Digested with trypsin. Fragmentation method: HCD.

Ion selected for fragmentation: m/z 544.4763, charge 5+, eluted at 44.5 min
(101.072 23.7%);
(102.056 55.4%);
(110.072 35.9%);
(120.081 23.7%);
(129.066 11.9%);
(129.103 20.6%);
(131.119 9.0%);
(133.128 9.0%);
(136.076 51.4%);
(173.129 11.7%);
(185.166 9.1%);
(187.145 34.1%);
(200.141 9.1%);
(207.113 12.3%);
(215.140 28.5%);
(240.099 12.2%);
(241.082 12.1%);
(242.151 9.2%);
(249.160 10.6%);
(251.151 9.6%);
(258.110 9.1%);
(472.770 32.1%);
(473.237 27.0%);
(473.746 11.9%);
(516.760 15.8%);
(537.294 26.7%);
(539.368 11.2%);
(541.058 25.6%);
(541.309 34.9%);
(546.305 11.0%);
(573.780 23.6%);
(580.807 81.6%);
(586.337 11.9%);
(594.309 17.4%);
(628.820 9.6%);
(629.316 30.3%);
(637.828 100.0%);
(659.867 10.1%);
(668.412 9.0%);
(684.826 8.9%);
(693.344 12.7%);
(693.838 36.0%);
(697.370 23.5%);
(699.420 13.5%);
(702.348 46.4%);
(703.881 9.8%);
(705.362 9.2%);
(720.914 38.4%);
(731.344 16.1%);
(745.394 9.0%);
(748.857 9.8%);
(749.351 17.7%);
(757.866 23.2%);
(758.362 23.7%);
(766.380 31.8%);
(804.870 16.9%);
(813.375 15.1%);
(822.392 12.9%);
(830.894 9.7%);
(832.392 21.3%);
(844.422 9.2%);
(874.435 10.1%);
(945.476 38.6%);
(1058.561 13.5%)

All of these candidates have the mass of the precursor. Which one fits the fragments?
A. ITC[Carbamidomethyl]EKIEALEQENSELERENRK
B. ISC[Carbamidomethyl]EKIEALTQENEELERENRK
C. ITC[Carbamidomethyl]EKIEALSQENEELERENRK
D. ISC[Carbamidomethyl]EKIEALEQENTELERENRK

Choose A, ITC[Carbamidomethyl]EKIEALEQENSELERENRK. How many b and y ions match? 15 for A, 3 for B, 10 for C and 4 for D.

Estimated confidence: confident
Peak identities: {"546.305": "y4", "472.770": "y7++", "537.294": "y8++", "580.807": "y9++", "637.828": "y10++", "702.348": "y11++", "766.380": "y12++", "830.894": "y13++", "215.140": "b2", "745.394": "b6", "874.435": "b7", "945.476": "b8", "473.237": "b8++", "1058.561": "b9", "594.309": "b10++", "129.103": "y1-H2O", "628.820": "y10-H2O++", "629.316": "y10-NH3++", "693.344": "y11-H2O++", "693.838": "y11-NH3++", "757.866": "y12-NH3++", "822.392": "y13-NH3++", "187.145": "a2", "240.099": "internal EQ-H2O", "258.110": "internal EQ", "101.072": "imm(Q)", "102.056": "imm(E)", "758.362": "y12-NH3++ 13C"}